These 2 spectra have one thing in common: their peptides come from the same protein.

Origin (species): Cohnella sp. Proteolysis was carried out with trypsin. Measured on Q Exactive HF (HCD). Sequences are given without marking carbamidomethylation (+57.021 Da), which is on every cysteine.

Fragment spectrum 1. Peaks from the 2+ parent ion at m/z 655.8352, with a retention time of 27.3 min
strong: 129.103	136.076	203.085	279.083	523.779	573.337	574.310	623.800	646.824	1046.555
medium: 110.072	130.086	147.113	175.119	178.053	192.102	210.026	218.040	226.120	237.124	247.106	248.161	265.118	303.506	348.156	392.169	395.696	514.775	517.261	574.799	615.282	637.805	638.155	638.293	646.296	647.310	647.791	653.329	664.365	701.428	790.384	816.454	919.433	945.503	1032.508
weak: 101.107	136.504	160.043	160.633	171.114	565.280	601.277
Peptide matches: {"YTTEDKPLSTR": "99%"}
Assigned peaks:
- imm. K, 101.107
- imm. Y, 136.076
- y1, 175.119
- a2, 237.124
- b2-H2O, 247.106
- b2, 265.118
- b3-H2O, 348.156
- y9-H2O++, 514.775
- y9++, 523.779
- y5, 573.337
- y10++, 574.310
- prec-H2O++, 646.824
- y6, 701.428
- y7, 816.454
- y8, 945.503
- y9, 1046.555

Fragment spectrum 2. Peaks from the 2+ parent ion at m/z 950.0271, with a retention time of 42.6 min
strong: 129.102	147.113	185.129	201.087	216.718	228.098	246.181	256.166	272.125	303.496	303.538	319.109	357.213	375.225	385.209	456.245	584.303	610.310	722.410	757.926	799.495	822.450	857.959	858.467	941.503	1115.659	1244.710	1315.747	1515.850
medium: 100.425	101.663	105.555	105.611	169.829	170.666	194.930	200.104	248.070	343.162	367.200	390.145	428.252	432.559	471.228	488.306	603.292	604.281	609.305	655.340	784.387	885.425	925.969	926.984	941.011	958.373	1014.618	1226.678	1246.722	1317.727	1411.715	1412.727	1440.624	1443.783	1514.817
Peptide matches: {"AIAEAQAETSKPTLIEVK": "99%"}
Assigned peaks:
- y1-H2O, 129.102
- y1, 147.113
- b2, 185.129
- int AQ, 200.104
- int AE, 201.087
- y2, 246.181
- b3, 256.166
- int AEA, 272.125
- y3-H2O, 357.213
- b4-H2O, 367.200
- y3, 375.225
- b4, 385.209
- a5, 428.252
- b5, 456.245
- y4, 488.306
- b6, 584.303
- b7, 655.340
- y13++, 722.410
- y14++, 757.926
- b8, 784.387
- y7, 799.495
- y15++, 822.450
- y16++, 857.959
- y16++ isotope, 858.467
- b9, 885.425
- prec-H2O++, 941.011
- prec-NH3++, 941.503
- y9, 1014.618
- y10, 1115.659
- y11-H2O, 1226.678
- y11, 1244.710
- y12, 1315.747
- y13, 1443.783
- y14, 1514.817

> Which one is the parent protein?
Transketolase (tkt, A0ABT6TK61, Cohnella hashimotonis).

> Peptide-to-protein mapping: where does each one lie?
AIAEAQAETSKPTLIEVK (232-249), YTTEDKPLSTR (353-363).

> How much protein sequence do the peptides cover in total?
Covered residues: 29/670 (4%).